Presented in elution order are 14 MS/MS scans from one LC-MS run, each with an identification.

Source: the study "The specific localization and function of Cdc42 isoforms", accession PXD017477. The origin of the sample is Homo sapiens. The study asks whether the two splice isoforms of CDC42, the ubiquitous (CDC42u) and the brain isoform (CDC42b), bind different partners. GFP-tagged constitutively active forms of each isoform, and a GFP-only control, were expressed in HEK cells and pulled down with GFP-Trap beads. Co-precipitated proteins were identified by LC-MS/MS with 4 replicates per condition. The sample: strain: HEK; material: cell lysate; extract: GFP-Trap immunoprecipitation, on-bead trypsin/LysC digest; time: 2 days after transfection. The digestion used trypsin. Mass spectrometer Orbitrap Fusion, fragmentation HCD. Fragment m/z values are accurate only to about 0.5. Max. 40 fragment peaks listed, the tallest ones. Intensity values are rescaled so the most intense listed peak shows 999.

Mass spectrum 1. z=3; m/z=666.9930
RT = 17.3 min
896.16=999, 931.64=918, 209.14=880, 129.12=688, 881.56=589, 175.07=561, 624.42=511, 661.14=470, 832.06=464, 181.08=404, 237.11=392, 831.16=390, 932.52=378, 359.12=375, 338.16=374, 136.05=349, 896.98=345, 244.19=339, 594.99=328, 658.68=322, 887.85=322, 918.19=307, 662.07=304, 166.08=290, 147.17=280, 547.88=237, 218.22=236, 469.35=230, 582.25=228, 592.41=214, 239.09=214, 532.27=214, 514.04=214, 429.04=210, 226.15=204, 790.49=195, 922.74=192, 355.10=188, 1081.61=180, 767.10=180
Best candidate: HAEELERLCESNRVDAK
Assignment confidence: 90%
Could also be: none found
Taxon: Homo sapiens
Identified fragments: 147.17 [y1]; 218.22 [y2]; 767.10 [y13^2+]; 896.16 [y15^2+]; 931.64 [y16^2+]; 209.14 [b2]; 338.16 [b3]; 355.10 [b6^2+]; 1081.61 [b9]; 594.99 [b15^3+]; 129.12 [y1-18]; 922.74 [y16-18^2+]; 532.27 [b9-18^2+]; 181.08 [a2]; 918.19 [b16-18^2+ or y8]; 661.14 [parent-18^3+]

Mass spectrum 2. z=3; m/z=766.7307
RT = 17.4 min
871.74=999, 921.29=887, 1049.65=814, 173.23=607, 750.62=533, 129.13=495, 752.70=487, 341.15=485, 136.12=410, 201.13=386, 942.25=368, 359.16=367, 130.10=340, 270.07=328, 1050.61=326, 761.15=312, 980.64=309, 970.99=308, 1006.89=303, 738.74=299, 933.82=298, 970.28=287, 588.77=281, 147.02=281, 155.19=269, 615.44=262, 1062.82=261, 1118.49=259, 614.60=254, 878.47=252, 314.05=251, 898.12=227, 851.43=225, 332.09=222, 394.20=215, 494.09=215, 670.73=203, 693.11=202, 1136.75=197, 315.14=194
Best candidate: VTSAVVGPSHEVQEQSSGPFKK
Assignment confidence: 90%
Could also be: none found
Calculated monoisotopic mass: 2297.1652 Da | Error: +2.2 ppm | Backbone bonds with an ion: 7 of 21 | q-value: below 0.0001 | Taxon: Homo sapiens | Order not shown by the fragments: V1-T2, S3-A4, G7-E14, Q15-S16, S17-K21
Identified fragments: 147.02 [y1]; 332.09 [y6^2+]; 878.47 [y8]; 871.74 [y16^2+]; 921.29 [y17^2+]; 970.99 [y18^2+]; 1049.65 [y20^2+]; 201.13 [b2]; 359.16 [b4]; 129.13 [y1-18]; 1118.49 [y10-17]; 341.15 [b4-18]; 173.23 [a2]; 614.60 [y17^3+ or b7]; 750.62 [y7 or y13^2+]

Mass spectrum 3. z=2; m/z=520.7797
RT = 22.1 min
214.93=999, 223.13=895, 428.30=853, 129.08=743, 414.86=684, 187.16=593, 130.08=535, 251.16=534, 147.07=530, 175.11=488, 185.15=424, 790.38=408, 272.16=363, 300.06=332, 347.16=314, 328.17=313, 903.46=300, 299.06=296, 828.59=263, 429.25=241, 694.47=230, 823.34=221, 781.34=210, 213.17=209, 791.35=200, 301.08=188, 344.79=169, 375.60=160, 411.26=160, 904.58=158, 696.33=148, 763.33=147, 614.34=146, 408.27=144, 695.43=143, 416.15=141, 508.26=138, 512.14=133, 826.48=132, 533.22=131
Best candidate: HIEQWSLK
Assignment confidence: 99%
Could also be: none found
Calculated monoisotopic mass: 1039.5451 Da | Error: -0.2 ppm | Backbone bonds with an ion: 6 of 7 | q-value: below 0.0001 | Taxon: Homo sapiens | Order not shown by the fragments: E3-Q4
Identified fragments: 147.07 [y1]; 347.16 [y3]; 533.22 [y4]; 790.38 [y6]; 903.46 [y7]; 251.16 [b2]; 508.26 [b4]; 781.34 [b6]; 129.08 [y1-18]; 763.33 [b6-18]; 223.13 [a2]; 791.35 [y6 iso1]; 904.58 [y7 iso1]

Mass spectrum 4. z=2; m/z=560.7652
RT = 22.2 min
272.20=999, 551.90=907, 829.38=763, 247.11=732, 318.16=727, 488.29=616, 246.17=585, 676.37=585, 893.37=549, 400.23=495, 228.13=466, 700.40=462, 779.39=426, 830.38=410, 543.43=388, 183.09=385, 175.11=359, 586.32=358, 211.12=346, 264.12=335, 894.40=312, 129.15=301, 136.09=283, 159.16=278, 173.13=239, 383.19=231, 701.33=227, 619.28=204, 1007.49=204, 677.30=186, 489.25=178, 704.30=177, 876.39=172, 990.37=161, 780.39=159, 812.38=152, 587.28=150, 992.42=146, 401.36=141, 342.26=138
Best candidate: LNNCGMGIGGGK
Assignment confidence: 90%
Could also be: none found
Taxon: Homo sapiens
Identified fragments: 318.16 [y4]; 488.29 [y6]; 619.28 [y7]; 676.37 [y8]; 779.39 [y9]; 893.37 [y10]; 1007.49 [y11]; 228.13 [b2]; 342.26 [b3]; 129.15 [y1-18]; 876.39 [y10-17]; 990.37 [y11-17]; 211.12 [b2-17]; 551.90 [parent-18^2+]; 489.25 [y6 iso1]; 677.30 [y8 iso1]; 780.39 [y9 iso1]; 894.40 [y10 iso1]

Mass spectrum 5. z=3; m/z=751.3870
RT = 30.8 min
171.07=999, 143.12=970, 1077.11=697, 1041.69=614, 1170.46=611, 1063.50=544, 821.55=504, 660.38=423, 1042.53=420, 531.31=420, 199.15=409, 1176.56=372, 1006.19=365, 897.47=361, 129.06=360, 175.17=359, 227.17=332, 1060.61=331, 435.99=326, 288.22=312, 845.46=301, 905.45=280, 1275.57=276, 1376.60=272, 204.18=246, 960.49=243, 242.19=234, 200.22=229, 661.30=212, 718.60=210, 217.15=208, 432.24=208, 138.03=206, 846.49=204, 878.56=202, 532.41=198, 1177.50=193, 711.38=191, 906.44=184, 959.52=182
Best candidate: VAAGAQIHQSLLCDNAEVKER
Assignment confidence: 90%
Could also be: none found
Taxon: Homo sapiens
Identified fragments: 175.17 [y1]; 432.24 [y3]; 531.31 [y4]; 660.38 [y5]; 845.46 [y7]; 960.49 [y8]; 1063.50 [y9]; 1176.56 [y10]; 1376.60 [y12]; 821.55 [y14^2+]; 1006.19 [y18^2+]; 1041.69 [y19^2+]; 1077.11 [y20^2+]; 718.60 [y20^3+]; 171.07 [b2]; 242.19 [b3]; 143.12 [a2]; 532.41 [y4 iso1]; 661.30 [y5 iso1]; 846.49 [y7 iso1]; 1177.50 [y10 iso1]

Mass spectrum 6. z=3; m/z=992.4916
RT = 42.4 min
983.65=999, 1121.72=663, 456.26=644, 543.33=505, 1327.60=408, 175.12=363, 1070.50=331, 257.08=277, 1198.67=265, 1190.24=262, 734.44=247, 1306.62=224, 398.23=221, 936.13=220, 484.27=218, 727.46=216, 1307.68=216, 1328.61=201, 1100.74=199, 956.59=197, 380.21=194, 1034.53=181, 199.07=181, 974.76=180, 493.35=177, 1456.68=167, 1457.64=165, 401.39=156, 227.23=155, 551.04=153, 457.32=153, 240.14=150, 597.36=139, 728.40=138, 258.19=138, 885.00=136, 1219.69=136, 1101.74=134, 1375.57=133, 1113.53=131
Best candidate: LIEQIHPSKDENQHSNASQSLCDIIR
Assignment confidence: 90%
Could also be: none found
Taxon: Homo sapiens
Identified fragments: 175.12 [y1]; 401.39 [y3]; 1034.53 [y9]; 1219.69 [y11]; 1306.62 [y12]; 1121.72 [y20^2+]; 1190.24 [y21^2+]; 1375.57 [y24^2+]; 227.23 [b2]; 484.27 [b4]; 597.36 [b5]; 734.44 [b6]; 936.13 [b16^2+]; 956.59 [y17-18^2+]; 456.26 [a4]; 1070.50 [b19-18^2+ or b19-17^2+]; 1307.68 [y12 iso1]

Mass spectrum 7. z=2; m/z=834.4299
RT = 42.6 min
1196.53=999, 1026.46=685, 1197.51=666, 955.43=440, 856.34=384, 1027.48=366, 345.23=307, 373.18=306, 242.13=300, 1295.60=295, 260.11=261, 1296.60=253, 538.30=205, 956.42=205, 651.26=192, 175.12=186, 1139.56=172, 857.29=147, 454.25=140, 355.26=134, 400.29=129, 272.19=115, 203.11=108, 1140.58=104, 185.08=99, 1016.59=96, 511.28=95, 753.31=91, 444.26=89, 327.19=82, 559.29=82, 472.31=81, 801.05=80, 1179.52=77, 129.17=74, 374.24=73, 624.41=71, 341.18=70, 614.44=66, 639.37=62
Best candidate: TTGLVGLAVCNTPHER
Assignment confidence: 90%
Could also be: none found
Taxon: Homo sapiens
Identified fragments: 538.30 [y4]; 639.37 [y5]; 753.31 [y6]; 856.34 [y7]; 955.43 [y8]; 1026.46 [y9]; 1139.56 [y10]; 1196.53 [y11]; 1295.60 [y12]; 203.11 [b2]; 260.11 [b3]; 373.18 [b4]; 472.31 [b5]; 1179.52 [y11-17]; 185.08 [b2-18]; 242.13 [b3-18]; 355.26 [b4-18]; 454.25 [b5-18]; 511.28 [b6-18]; 624.41 [b7-18]; 345.23 [a4]; 444.26 [a5]; 614.44 [a7]; 175.12 [y1 or a2]; 374.24 [b4 iso1]; 857.29 [y7 iso1]; 956.42 [y8 iso1]; 1027.48 [y9 iso1]; 1140.58 [y10 iso1]; 1197.51 [y11 iso1]; 1296.60 [y12 iso1]

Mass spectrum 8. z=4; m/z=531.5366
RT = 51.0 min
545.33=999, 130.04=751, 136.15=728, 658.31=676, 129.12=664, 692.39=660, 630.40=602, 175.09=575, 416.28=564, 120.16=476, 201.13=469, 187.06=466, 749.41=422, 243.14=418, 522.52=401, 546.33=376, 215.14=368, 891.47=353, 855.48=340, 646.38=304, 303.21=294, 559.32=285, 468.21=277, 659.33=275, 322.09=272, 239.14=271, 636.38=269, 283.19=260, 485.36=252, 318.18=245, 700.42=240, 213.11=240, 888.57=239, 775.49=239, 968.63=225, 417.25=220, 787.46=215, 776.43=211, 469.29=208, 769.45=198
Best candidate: KGTHIVLWTGDQELELQR
Assignment confidence: 99%
Could also be: none found
Calculated monoisotopic mass: 2122.1171 Da | Error: +0.1 ppm | Backbone bonds with an ion: 9 of 17 | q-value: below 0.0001 | Taxon: Homo sapiens | Order not shown by the fragments: K1-V6, T9-Q12
Identified fragments: 175.09 [y1]; 303.21 [y2]; 416.28 [y3]; 545.33 [y4]; 658.31 [y5]; 787.46 [y6]; 636.38 [b6]; 749.41 [b7]; 468.21 [b8^2+]; 769.45 [y6-18]; 417.25 [y3 iso1]; 546.33 [y4 iso1]; 659.33 [y5 iso1]

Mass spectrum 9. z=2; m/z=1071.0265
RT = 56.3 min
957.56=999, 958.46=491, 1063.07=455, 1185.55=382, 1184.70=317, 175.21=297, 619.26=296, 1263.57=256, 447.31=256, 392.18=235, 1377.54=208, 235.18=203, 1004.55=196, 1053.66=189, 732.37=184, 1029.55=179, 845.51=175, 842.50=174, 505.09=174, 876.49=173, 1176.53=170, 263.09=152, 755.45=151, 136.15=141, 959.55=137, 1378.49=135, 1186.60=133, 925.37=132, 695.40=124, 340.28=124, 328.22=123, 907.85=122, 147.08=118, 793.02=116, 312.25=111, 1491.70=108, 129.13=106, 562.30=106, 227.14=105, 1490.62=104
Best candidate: IDVMVHFDLPQQEERER
Assignment confidence: 90%
Could also be: none found
Calculated monoisotopic mass: 2140.0371 Da | Error: +0.6 ppm | Backbone bonds with an ion: 5 of 16 | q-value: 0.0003 | Taxon: Homo sapiens | Order not shown by the fragments: I1-V3, M4-H6, L9-E16
Identified fragments: 175.21 [y1]; 1184.70 [y9]; 907.85 [y14^2+]; 328.22 [b3]; 695.40 [b6]; 842.50 [b7]; 957.56 [b8]; 958.46 [b8 iso1]

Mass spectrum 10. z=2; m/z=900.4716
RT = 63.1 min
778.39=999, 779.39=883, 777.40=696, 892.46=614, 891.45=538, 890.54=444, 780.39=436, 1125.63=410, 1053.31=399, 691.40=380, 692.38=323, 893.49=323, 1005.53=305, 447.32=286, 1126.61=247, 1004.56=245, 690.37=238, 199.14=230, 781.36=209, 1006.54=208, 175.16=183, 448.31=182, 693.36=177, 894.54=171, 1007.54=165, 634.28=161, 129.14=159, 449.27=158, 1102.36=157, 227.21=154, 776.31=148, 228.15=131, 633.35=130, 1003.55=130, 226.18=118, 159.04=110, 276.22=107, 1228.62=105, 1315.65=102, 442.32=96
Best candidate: LIEESCPQLANSVQIR
Assignment confidence: 90%
Could also be: none found
Taxon: Homo sapiens
Identified fragments: 175.16 [y1]; 1125.63 [y10]; 1228.62 [y11]; 1315.65 [y12]; 227.21 [b2]; 199.14 [a2]; 891.45 [parent-18^2+]; 1126.61 [y10 iso1]

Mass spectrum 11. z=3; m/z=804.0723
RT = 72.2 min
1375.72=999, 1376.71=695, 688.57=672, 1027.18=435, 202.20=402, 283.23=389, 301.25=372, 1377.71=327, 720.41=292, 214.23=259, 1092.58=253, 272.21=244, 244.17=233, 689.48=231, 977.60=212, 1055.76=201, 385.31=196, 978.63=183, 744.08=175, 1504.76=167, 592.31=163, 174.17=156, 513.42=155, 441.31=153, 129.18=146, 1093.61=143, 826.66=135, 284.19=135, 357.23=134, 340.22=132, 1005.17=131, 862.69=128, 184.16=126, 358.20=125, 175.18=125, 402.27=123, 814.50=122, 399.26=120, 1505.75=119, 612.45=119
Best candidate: NSVTGGTAAFEPSVDYCVVKIPR
Assignment confidence: 90%
Could also be: none found
Taxon: Homo sapiens
Identified fragments: 272.21 [y2]; 385.31 [y3]; 513.42 [y4]; 612.45 [y5]; 814.50 [y7]; 977.60 [y8]; 1092.58 [y9]; 1375.72 [y12]; 688.57 [y12^2+]; 1504.76 [y13]; 826.66 [y14^2+]; 1055.76 [y20^2+]; 202.20 [b2]; 301.25 [b3]; 402.27 [b4]; 744.08 [y13-18^2+]; 184.16 [b2-18]; 283.23 [b3-18]; 441.31 [b5-18]; 174.17 [a2]; 1093.61 [y9 iso1]; 1376.71 [y12 iso1]; 1505.75 [y13 iso1]

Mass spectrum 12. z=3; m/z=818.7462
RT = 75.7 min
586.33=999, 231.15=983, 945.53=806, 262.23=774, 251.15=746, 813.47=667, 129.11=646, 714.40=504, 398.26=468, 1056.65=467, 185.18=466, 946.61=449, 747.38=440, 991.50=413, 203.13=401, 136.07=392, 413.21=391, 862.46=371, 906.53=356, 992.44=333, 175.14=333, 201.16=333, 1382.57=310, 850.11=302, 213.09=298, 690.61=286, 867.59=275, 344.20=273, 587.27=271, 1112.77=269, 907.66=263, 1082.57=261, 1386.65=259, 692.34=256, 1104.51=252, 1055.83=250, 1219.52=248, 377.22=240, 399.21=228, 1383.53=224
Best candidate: TEISLVLTSKYDIEDGEAIDSR
Assignment confidence: 99%
Could also be: none found
Calculated monoisotopic mass: 2453.2173 Da | Error: -0.2 ppm | Backbone bonds with an ion: 13 of 21 | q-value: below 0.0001 | Taxon: Homo sapiens | Order not shown by the fragments: T1-E2, S4-V6, T8-K10, G16-I19
Identified fragments: 175.14 [y1]; 262.23 [y2]; 377.22 [y3]; 747.38 [y7]; 862.46 [y8]; 991.50 [y9]; 1104.51 [y10]; 1219.52 [y11]; 1382.57 [y12]; 850.11 [y15^2+]; 906.53 [y16^2+]; 1112.77 [y20^2+]; 231.15 [b2]; 344.20 [b3]; 213.09 [b2-18]; 413.21 [b4-18]; 203.13 [a2]; 136.07 [imm Y]; 992.44 [y9 iso1]; 1383.53 [y12 iso1]

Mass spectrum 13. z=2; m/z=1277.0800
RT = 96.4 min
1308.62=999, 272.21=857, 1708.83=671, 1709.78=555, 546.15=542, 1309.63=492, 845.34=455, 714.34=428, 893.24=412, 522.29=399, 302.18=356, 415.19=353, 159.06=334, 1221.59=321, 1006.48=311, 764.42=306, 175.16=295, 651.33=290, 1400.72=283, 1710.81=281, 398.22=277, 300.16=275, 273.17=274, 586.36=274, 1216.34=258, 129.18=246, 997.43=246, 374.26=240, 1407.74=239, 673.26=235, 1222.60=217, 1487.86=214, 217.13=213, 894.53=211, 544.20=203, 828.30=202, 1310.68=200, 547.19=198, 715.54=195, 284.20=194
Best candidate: WIDEEGDPCTVSSQLELEEAFR
Assignment confidence: 90%
Could also be: none found
Taxon: Homo sapiens
Identified fragments: 175.16 [y1]; 522.29 [y4]; 651.33 [y5]; 764.42 [y6]; 893.24 [y7]; 1006.48 [y8]; 1221.59 [y10]; 1308.62 [y11]; 1407.74 [y12]; 1708.83 [y15]; 300.16 [b2]; 415.19 [b3]; 544.20 [b4]; 673.26 [b5]; 845.34 [b7]; 398.22 [b3-17]; 828.30 [b7-17]; 272.21 [a2]; 1222.60 [y10 iso1]; 1309.63 [y11 iso1]; 1709.78 [y15 iso1]

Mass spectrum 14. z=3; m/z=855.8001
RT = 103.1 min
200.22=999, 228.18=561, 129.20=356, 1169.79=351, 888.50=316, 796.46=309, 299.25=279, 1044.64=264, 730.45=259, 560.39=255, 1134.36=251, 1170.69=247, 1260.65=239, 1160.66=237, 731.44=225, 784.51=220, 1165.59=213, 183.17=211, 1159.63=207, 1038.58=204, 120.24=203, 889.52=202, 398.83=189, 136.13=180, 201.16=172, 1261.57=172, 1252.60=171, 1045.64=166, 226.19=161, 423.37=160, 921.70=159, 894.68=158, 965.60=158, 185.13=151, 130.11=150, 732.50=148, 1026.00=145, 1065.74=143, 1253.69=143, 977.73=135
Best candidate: NLASLLLHCVQLTDGVSQIHYIK
Assignment confidence: 90%
Could also be: none found
Taxon: Homo sapiens
Identified fragments: 423.37 [y3]; 560.39 [y4]; 888.50 [y7]; 1044.64 [y9]; 1159.63 [y10]; 1260.65 [y11]; 977.73 [y17^2+]; 1134.36 [y20^2+]; 1169.79 [y21^2+]; 228.18 [b2]; 299.25 [b3]; 965.60 [b9]; 129.20 [y1-18]; 784.51 [y6-17]; 1160.66 [y21-18^2+]; 200.22 [a2]; 136.13 [imm Y]; 889.52 [y7 iso1]; 1045.64 [y9 iso1]; 1261.57 [y11 iso1]